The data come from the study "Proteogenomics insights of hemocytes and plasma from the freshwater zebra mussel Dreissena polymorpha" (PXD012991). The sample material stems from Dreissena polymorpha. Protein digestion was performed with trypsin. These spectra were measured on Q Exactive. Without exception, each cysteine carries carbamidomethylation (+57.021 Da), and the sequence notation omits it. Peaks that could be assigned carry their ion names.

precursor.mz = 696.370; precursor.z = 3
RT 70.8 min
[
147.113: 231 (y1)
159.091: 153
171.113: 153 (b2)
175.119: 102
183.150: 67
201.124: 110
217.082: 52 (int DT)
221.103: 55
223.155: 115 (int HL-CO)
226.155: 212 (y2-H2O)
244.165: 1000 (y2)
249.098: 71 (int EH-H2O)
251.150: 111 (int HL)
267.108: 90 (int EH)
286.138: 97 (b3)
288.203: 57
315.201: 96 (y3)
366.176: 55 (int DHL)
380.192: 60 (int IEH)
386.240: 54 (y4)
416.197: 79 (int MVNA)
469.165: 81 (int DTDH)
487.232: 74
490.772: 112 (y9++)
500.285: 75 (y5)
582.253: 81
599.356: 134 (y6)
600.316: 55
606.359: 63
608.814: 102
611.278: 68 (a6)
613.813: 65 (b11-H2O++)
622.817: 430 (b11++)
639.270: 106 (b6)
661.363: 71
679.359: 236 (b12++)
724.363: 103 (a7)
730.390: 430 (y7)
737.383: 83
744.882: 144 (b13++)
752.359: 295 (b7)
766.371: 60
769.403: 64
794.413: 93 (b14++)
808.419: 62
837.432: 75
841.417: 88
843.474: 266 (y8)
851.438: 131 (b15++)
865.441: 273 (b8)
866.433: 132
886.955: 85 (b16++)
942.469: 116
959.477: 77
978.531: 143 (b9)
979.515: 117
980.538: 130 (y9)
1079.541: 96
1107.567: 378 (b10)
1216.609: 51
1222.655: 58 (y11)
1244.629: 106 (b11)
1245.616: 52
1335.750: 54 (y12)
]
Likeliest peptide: GLDTDHLIIEHIMVNAAPK - high, 99%
Mods: none
Molecular formula: C92H151N25O28S
Bonds covered: 15 of 18
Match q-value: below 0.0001
Protein: Large ribosomal subunit protein uL22 (DPMN_110398, A0A9D4KBY9)
Protein positions: 106-124